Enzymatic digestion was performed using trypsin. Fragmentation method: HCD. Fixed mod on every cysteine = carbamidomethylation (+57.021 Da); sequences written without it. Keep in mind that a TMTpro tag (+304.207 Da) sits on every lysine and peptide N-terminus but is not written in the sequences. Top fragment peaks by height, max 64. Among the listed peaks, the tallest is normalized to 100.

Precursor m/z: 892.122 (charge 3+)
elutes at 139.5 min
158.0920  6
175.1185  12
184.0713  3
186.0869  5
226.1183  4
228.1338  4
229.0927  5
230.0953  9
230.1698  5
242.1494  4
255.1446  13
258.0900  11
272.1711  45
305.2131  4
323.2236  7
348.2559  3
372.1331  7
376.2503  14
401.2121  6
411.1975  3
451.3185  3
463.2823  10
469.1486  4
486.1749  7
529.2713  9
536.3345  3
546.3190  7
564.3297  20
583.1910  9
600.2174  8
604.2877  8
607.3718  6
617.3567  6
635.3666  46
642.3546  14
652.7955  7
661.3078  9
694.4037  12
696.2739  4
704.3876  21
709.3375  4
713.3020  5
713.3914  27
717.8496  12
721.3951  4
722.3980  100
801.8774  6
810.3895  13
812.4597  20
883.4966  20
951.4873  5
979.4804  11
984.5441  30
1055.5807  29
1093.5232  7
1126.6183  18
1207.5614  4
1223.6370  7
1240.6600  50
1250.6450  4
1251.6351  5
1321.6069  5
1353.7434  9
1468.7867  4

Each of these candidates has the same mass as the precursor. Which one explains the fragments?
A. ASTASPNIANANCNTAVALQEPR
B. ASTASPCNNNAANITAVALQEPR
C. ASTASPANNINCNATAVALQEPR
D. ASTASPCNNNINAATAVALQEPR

D - ASTASPCNNNINAATAVALQEPR.

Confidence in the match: very strong
Peak assignments: y1-NH3 158.0920, y1 175.1185, internal NA 186.0869, internal NI 228.1338, internal NN 229.0927, internal PC-CO 230.0953, internal LQ 242.1494, y2-NH3 255.1446, internal PC 258.0900, y2 272.1711, intact tag 305.2131, a1 348.2559, internal PCN 372.1331, b1 376.2503, y3 401.2121, b2 463.2823, internal PCNN 486.1749, y4 529.2713, a3 536.3345, b3-H2O 546.3190, b3 564.3297, internal PCNNN 600.2174, a4 607.3718, b4-H2O 617.3567, b4 635.3666, y5 642.3546, a5 694.4037, b5-H2O 704.3876, internal PCNNNI 713.3020, y6 713.3914, b5 722.3980, y7 812.4597, y8 883.4966, a7 951.4873, b7 979.4804, y9 984.5441, y10 1055.5807, b8 1093.5232, y11 1126.6183, b9 1207.5614, y12-NH3 1223.6370, y12 1240.6600, b10 1321.6069, y13 1353.7434